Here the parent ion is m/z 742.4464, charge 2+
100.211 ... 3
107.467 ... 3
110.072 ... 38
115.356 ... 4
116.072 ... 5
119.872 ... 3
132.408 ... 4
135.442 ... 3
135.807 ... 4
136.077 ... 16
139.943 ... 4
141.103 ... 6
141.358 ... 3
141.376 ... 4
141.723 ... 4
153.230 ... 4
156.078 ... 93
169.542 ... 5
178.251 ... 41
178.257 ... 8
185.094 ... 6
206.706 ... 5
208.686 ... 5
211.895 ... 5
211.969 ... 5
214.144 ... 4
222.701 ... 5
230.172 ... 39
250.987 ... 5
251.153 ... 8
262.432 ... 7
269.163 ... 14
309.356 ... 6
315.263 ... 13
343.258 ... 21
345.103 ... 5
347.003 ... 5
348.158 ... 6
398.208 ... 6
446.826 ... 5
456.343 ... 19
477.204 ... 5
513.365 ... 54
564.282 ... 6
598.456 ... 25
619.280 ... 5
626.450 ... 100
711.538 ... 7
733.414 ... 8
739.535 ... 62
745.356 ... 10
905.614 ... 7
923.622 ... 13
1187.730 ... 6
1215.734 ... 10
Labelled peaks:
b4: 626.450
y1: 156.078
b5: 739.535
b3: 513.365
tag ion: 230.172
Imm-H: 110.072
a4: 598.456
b1: 343.258
b2: 456.343
Imm-Y: 136.077
y2: 269.163
b7: 923.622
a1: 315.263
b9: 1215.734
y6: 745.356
y2-H2O: 251.153
b7-H2O: 905.614
a5: 711.538
a9: 1187.730
internal PS: 185.094
internal PSY: 348.158
y3: 398.208
internal PSYE: 477.204
Sequence: [TMT6plex]-LLGIIPSYELH [confident, 99%]
Formula: C68[13C]4H115N14[15N]O18; Calculated monoisotopic mass: 1482.8649 Da; Explained intensity: 75%; Cleavages seen: 9 of 10; Neutral mass: 1482.878 Da; Specificity: one end was not made by the enzyme

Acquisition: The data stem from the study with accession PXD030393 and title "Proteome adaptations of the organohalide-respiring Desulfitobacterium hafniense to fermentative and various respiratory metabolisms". Organism: Desulfitobacterium hafniense DCB-2. Experimental condition: strain: DCB-2; material: cells; extract: OFF-Gel peptide fraction; fraction: 06. Digested with trypsin. The mass spectrometer used was Orbitrap Fusion Lumos, with HCD as the fragmentation method.